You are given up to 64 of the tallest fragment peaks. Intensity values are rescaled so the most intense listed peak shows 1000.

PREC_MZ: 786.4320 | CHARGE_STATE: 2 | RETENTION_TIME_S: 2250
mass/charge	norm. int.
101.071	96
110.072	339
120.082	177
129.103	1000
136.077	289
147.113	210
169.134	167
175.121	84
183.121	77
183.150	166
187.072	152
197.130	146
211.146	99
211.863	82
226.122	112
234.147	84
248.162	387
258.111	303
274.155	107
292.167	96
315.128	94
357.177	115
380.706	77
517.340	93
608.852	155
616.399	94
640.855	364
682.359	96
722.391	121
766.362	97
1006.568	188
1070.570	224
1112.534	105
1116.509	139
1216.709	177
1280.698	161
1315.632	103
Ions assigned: y1-H2O at 129.103, y2 at 248.162, y12++ at 640.855, immonium Y at 136.077, y10 at 1070.570, y1 at 147.113, y10-CH4SO at 1006.568, y12 at 1280.698, y12-CH4SO++ at 608.852, y13++ at 722.391, b2-H2O at 274.155, b10 at 1112.534, b2 at 292.167, y6 at 616.399, y5 at 517.340
Possible identities:
  KYPLSM(ox)GYVGVITK (almost certain, 99%)
Chemical formula: C73H118N16O20S
Error: +4.2 ppm
Explained intensity: 55%
Protein match: Dynamin-like GTPase MGM1, mitochondrial (MGM1, P32266)
Protein's organism: Saccharomyces cerevisiae
Residues whose order the peaks leave open: P3-L4, S5-Y8, V11-I12

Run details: The biological material was derived from Saccharomyces cerevisiae. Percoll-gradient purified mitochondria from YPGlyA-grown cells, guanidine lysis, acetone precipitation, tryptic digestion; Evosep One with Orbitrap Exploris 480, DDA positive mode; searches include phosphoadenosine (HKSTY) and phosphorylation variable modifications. Conditions of this sample: material: mitochondria; genotype: fmp40 deletion; method: Orbitrap Exploris 480, DDA positive mode. The protease used was trypsin. Method used for fragmentation: HCD.